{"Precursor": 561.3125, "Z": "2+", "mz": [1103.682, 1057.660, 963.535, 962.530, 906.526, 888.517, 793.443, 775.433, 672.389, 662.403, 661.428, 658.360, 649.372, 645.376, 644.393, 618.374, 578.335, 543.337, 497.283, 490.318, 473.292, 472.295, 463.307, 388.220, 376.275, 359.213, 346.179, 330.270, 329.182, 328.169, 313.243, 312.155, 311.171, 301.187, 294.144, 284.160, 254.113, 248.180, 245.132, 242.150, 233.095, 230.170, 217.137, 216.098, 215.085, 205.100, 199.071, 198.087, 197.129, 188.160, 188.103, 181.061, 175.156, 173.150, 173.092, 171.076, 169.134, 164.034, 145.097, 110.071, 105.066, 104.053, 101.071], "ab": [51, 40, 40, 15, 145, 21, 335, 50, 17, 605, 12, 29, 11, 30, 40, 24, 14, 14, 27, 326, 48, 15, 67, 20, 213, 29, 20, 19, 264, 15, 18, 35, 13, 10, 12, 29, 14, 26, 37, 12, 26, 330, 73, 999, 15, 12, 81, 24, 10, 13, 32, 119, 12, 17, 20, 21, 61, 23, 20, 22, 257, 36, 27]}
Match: SQLMTANK(tmt)
Match probability: 99%
Chemical formula: C44[13C]4H85N12[15N]O15S | Theoretical neutral mass: 1120.6113 Da | Error: -0.8 ppm | Intensity explained: 79% | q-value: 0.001 | Protein match: Small ribosomal subunit protein bS20 (rpsT, Q99TR3) | Residues: 76-83 | Species: Staphylococcus aureus
Interpreted peaks: imm Q (101.07), imm M (104.05), int(TA-CO) (145.10), int(TA) (173.09), a2 (188.10), b2-H2O (198.09), b2-NH3 (199.07), int(MT-CO) (205.10), int(MT-H2O) (215.09), b2 (216.10), int(LM-CO) (217.14), tag ion (230.17), int(MT) (233.10), int(QL) (242.15), int(LM) (245.13), a3 (301.19), b3-H2O (311.17), b3-NH3 (312.16), int(LMT-H2O) (328.17), b3 (329.18), int(LMT) (346.18), y1 (376.28), y5-H2O(2+) (388.22), y2-NH3 (473.29), y2 (490.32), y4-H2O (644.39), y4-NH3 (645.38), y4 (662.40), y5-H2O (775.43), y5 (793.44), y6-H2O (888.52), y6 (906.53)

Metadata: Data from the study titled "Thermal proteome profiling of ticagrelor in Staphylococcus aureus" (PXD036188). Species: Staphylococcus aureus. Recorded for this sample: tmt mix: ticagrelor doses and temperatures (2D thermal proteome profiling). Proteolytic enzyme: trypsin. Data were collected on Q Exactive.